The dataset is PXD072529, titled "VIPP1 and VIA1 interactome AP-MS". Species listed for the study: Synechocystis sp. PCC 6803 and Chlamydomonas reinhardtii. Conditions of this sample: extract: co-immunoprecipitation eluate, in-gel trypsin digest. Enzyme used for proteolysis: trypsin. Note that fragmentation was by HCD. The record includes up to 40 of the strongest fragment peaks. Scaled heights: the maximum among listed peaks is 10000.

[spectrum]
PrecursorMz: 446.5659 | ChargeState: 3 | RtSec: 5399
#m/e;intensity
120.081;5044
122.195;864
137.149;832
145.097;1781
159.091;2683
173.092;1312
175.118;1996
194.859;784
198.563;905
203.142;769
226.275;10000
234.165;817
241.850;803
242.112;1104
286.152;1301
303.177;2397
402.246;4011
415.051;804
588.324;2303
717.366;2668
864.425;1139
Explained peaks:
- 175.118: y1
- 303.177: y2
- 402.246: y3
- 588.324: y4
- 717.366: y5
- 173.092: b2
- 286.152: y2-17
- 242.112: b3-18
- 145.097: a2
- 120.081: F immonium
- 159.091: W immonium
Peptide matches:
1) TASTLFEWVQR	99%
Molecular formula: C61H92N16O18; Calculated mass: 1336.6776 Da; Explained intensity: 60%; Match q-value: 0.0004; Observed mass: 1336.676 Da; Order not fixed by the main ion series: T1-A2, S3-F6